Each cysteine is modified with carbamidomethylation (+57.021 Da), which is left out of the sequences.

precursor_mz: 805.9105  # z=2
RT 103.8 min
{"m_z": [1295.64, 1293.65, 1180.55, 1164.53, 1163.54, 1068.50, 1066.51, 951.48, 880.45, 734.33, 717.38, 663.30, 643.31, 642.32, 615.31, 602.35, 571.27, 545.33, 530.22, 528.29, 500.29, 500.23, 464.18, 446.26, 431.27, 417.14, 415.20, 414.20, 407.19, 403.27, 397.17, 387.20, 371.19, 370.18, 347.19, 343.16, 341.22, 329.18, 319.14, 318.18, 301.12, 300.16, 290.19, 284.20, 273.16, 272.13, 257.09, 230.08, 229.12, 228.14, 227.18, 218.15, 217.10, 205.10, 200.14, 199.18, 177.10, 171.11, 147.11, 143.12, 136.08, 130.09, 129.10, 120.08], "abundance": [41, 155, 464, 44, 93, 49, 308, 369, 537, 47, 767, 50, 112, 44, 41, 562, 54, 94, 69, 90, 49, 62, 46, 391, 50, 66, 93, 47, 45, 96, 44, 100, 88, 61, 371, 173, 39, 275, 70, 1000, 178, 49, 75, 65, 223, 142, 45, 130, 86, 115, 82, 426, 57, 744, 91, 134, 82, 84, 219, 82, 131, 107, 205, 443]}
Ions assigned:
  147.11 y1 +K
  218.15 y2 +A
  347.19 y3 +E
  446.26 y4 +V
  545.33 y5 +V
  602.35 y6 +G
  717.38 y7 +N(deam)
  880.45 y8 +Y
  951.48 y9 +A
  1066.51 y10 +D
  1180.55 y11 +N
  1293.65 y12 +L
  205.10 b2 +FG
  318.18 b3 +L
  431.27 b4 +L
  129.10 y1-H2O
  130.09 y1-NH3
  200.14 y2-H2O
  329.18 y3-H2O
  1163.54 y11-NH3
  528.29 b5-NH3
  643.31 b6-NH3
  177.10 a2
  290.19 a3
  403.27 a4
  143.12 GL-CO internal
  171.11 GL internal
  199.18 LL-CO internal
  227.18 LL internal
  228.14 LN internal
  229.12 VE internal
  230.08 ND internal
  272.13 N(deam)GV internal
  284.20 GLL internal
  300.16 VEA internal
  301.12 NDA internal
  341.22 LLN internal
  343.16 LND internal
  371.19 N(deam)GVV internal
  414.20 LNDA internal
  464.18 NDAY internal
  120.08 Imm-F
  136.08 Imm-Y
Suggested sequence: FGLLNDAYN(deam)GVVEAK [very high, 99%]
Modified residues: deamidation on N9
Chemical formula: C73H111N17O24
Precursor mass error: +4.8 ppm
Bond coverage: 13 of 14
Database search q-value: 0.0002
Protein's organism: Candida albicans
Observed mass: 1609.806 Da

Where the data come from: Source species: Candida albicans. The sample: material: isolated mitochondria; extract: FASP trypsin digest. Peptides were generated by digestion with trypsin. The peptide ions were fragmented by HCD; the mass spectrometer was LTQ Orbitrap Elite.